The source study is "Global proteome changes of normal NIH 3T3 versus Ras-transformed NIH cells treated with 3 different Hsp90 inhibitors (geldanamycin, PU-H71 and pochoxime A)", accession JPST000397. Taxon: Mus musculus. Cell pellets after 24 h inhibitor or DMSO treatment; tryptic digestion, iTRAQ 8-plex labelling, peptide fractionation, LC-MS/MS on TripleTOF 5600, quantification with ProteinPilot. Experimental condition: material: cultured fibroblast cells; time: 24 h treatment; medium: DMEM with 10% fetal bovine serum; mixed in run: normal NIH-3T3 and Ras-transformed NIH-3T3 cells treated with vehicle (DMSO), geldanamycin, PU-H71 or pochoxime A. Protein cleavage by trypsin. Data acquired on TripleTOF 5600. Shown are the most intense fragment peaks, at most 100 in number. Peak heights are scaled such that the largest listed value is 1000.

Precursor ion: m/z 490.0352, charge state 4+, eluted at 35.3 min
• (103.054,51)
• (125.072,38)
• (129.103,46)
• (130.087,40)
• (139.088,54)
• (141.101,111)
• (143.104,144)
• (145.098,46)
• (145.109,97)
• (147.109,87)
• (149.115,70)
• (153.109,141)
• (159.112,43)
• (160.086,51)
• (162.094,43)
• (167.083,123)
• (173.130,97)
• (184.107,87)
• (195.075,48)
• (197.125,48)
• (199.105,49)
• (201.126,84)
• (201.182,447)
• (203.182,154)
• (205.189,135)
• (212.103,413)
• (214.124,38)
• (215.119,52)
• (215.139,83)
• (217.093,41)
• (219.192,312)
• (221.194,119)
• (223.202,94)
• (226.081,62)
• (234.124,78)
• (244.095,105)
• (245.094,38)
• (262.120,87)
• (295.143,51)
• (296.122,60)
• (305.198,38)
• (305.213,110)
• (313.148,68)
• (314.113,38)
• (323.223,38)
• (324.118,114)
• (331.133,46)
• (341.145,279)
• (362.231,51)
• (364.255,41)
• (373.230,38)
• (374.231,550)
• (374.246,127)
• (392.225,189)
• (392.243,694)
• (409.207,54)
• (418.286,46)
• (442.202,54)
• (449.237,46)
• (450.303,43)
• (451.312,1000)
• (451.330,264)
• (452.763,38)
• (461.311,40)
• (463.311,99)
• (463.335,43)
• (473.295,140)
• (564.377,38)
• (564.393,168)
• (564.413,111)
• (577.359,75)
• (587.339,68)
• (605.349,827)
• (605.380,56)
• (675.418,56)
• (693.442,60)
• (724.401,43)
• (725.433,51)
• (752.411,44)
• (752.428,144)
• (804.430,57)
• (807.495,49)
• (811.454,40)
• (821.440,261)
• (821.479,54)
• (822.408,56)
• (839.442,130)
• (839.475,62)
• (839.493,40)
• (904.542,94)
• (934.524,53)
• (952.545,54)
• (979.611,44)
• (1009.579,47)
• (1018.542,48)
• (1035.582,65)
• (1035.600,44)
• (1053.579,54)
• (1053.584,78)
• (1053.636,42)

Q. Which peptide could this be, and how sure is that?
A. {"[+304.2054]-SVNFSLTPNEIK[+304.2054]": "confident"}

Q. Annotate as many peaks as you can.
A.
305.213 → whole tag
313.148 → internal-TPN
341.145 → internal-PNE
364.255 → a1+
392.225 → y11++++
392.243 → b1+
449.237 → internal-FSLT
451.312 → y1+
463.311 → a2+
473.295 → b2-H2O+
564.393 → y2+
577.359 → a3+
587.339 → b3-H2O+
605.349 → b3+
693.442 → y3+
752.428 → b4+
807.495 → y4+
811.454 → a5+
821.440 → b5-H2O+
839.442 → b5+
904.542 → y5+
934.524 → b6-H2O+
952.545 → b6+
1035.582 → b7-H2O+
1053.584 → b7+